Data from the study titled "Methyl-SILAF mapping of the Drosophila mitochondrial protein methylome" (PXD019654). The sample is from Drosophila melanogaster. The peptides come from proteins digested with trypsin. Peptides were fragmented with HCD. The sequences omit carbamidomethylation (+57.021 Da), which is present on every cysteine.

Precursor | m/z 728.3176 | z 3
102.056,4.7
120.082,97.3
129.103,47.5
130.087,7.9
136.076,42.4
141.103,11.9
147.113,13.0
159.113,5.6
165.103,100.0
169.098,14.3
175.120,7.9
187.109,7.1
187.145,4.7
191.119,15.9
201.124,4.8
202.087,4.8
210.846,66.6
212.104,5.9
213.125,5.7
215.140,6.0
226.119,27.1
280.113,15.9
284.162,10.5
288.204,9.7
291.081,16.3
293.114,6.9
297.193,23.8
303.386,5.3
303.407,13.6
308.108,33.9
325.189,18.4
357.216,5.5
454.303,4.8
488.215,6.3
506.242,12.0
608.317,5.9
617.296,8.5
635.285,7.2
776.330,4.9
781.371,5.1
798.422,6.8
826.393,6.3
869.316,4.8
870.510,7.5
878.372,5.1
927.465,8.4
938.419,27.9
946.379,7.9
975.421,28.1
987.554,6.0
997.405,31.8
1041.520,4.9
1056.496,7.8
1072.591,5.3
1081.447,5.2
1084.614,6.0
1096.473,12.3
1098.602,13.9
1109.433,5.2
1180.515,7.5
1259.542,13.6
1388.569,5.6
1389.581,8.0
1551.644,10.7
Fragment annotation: Imm-E 102.056 | Imm-F 120.082 | y1-H2O 129.103 | y1-NH3 130.087 | Imm-Y 136.076 | y1 147.113 | int PAG 226.119 | a2 280.113 | b2 308.108 | int PAGV 325.189 | y9++ 488.215 | y5 506.242 | y6 635.285 | y13++ 776.330 | y8 878.372 | y17++ 938.419 | b8 946.379 | y9 975.421 | a9 1081.447 | b9 1109.433 | y12 1388.569 | y12 iso1 1389.581 | y13 1551.644
First choice: FCPAGVYEYVPNEEGGNMK plus a sodium ion in place of a proton (+21.982 Da), site not determined
Probability: 90%
Precursor neutral mass: 2181.931 Da